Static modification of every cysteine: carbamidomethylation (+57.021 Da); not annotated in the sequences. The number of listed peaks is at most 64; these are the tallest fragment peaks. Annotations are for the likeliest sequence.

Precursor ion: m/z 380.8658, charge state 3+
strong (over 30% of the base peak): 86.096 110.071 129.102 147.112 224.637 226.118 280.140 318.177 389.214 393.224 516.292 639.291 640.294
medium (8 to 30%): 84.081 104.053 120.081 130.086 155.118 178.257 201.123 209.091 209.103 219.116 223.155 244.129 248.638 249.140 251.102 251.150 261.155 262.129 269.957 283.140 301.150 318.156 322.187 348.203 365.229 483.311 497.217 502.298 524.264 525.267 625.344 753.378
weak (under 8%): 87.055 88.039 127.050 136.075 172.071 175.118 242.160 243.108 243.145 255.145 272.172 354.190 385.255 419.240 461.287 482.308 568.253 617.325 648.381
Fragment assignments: 84.081 -> imm(K-NH3) | 86.096 -> imm(L/I) | 87.055 -> imm(N) | 88.039 -> imm(D) | 104.053 -> imm(M) | 110.071 -> imm(H) | 129.102 -> y1-H2O | 130.086 -> y1-NH3 | 147.112 -> y1 | 172.071 -> int. GN | 209.103 -> int. AH | 223.155 -> int. HL-CO | 243.108 -> int. AGN | 243.145 -> y2-H2O | 244.129 -> y2-NH3 | 251.150 -> int. HL | 261.155 -> y2 | 262.129 -> b3-H2O | 280.140 -> b3 | 301.150 -> y3-NH3 | 318.177 -> y3 | 322.187 -> int. AHL | 365.229 -> a4 | 389.214 -> y4 | 393.224 -> b4 | 497.217 -> int. HLMD | 502.298 -> y5 | 524.264 -> b5 | 617.325 -> y6 | 639.291 -> b6
Leading candidate: AAHLMDLAGNK
Confidence in the match: 99%
Alternatives: none found
Calculated mass: 1139.5757 Da; Explained intensity: 67%; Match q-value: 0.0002; Protein match: Acyl-CoA dehydrogenase family member 10 (ACAD10, Q6JQN1); Location: 977-987

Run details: Species sampled: Homo sapiens. The study examines how ACAD10 and ACAD11 metabolize 4-hydroxy fatty acids and how ACAD10 is internally cleaved during maturation. This dataset contains proteomic analysis of HA-tagged ACAD10 pulled down from HepG2 cells, used to map the internal cleavage site of ACAD10 by searching with trypsin or GluC (semi-specific) digestion settings. Sample conditions: material: cell lysate affinity pull-down; extract: anti-HA pull-down. Enzyme used for proteolysis: trypsin. The fragmentation method was HCD, and the measurements were made on Orbitrap Fusion Lumos.